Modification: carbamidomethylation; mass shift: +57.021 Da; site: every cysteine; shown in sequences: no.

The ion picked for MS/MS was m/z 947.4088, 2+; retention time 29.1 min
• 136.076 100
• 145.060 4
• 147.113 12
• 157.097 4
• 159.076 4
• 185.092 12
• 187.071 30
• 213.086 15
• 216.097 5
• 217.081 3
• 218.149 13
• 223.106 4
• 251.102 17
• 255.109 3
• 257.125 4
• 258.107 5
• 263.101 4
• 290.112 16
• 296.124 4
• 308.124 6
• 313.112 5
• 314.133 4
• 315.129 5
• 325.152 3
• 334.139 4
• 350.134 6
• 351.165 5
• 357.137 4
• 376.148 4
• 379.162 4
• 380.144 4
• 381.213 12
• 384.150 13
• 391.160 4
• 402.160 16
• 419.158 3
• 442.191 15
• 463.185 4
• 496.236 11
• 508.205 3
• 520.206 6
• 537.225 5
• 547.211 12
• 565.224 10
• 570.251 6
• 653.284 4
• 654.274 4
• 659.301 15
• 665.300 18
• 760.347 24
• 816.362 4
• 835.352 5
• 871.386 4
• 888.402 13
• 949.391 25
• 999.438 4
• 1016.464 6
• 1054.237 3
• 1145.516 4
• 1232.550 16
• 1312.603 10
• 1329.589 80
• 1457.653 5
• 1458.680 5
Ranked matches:
- GEYSGAPSEQQTYDYAK 99%
Modifications: none; Share of listed intensity explained: 78%; Cleavages seen: 14 of 16; From protein: ATP-citrate synthase (ACLY, P53396); Position in protein: 305-321; Species: Homo sapiens; Observed mass: 1892.803 Da; Order not shown by the fragments: G1-E2, G5-A6
What each peak is: 147.113 y1; 218.149 y2; 381.213 y3; 496.236 y4; 659.301 y5; 760.347 y6; 888.402 y7; 1016.464 y8; 1145.516 y9; 1232.550 y10; 1329.589 y11; 665.300 y11 2+; 1457.653 y13; 187.071 b2; 350.134 b3; 565.224 b6; 871.386 y7-NH3; 999.438 y8-NH3; 419.158 b4-H2O; 547.211 b6-H2O; 159.076 a2; 537.225 a6; 145.060 internal SG; 157.097 internal PS-CO; 185.092 internal PS; 216.097 internal SGA; 217.081 internal SE; 223.106 internal YS-CO; 251.102 internal YS; 257.125 internal QQ; 258.107 internal EQ; 290.112 internal YSG-H2O; 296.124 internal PSE-H2O; 308.124 internal YSG; 314.133 internal PSE; 379.162 internal YSGA; 380.144 internal EYS; 442.191 internal PSEQ; 508.205 internal QTYD; 570.251 internal PSEQQ; 136.076 Imm-Y

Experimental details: Source species: Homo sapiens. Conditions of this sample: clinical group: rheumatoid arthritis; material: CD14+ monocytes; treatment: tocilizumab; time: 4 months; method: LC-MS/MS Q Exactive. Fragmentation: HCD.